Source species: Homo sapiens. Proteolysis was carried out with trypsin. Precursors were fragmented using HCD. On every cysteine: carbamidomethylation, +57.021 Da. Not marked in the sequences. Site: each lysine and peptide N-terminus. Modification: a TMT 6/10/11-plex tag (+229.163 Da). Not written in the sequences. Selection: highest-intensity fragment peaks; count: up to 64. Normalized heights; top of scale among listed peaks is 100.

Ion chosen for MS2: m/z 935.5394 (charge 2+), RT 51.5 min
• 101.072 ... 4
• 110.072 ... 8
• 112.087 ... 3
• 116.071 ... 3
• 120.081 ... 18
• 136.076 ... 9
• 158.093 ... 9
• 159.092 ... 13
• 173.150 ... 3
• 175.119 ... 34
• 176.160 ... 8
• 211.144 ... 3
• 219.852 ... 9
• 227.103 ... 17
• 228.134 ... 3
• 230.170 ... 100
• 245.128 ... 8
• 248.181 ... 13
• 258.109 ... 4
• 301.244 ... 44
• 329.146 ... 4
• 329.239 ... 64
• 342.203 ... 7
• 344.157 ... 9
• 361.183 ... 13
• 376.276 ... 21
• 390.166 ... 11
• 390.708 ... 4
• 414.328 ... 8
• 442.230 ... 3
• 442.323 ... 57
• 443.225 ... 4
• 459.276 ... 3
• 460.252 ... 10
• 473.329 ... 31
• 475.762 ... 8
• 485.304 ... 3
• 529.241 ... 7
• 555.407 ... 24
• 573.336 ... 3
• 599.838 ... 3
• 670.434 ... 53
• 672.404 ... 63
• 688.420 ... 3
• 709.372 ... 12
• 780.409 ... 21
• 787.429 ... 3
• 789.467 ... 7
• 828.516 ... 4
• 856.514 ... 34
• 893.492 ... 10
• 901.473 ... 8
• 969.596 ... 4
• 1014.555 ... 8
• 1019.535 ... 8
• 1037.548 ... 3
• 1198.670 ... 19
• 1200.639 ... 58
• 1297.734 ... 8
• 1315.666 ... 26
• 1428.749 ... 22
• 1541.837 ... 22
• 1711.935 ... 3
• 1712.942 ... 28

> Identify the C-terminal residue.
Arginine (R)

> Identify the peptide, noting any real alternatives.
VLIDWINDVLVGER (prob. 99%)

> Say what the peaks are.
112.087 -> R-NH3 immonium | 158.093 -> y1-NH3 | 159.092 -> W immonium | 175.119 -> y1 | 228.134 -> internal IN | 230.170 -> tag ion | 301.244 -> a1 | 329.146 -> internal NDV | 329.239 -> b1 | 342.203 -> internal LID | 344.157 -> y3-NH3 | 361.183 -> y3 | 414.328 -> a2 | 442.230 -> internal INDV | 442.323 -> b2 | 443.225 -> y4-NH3 | 460.252 -> y4 | 529.241 -> internal DWIN | 555.407 -> b3 | 573.336 -> y5 | 670.434 -> b4 | 672.404 -> y6 | 787.429 -> y7 | 828.516 -> a5 | 856.514 -> b5 | 901.473 -> y8 | 969.596 -> b6 | 1014.555 -> y9 | 1198.670 -> b8 | 1200.639 -> y10 | 1297.734 -> b9 | 1315.666 -> y11 | 1428.749 -> y12 | 1541.837 -> y13

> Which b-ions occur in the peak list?
b1, b2, b3, b4, b5, b6, b8 and b9.

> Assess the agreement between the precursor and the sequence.
m/z (calc) = 935.5354; error = +4.3 ppm.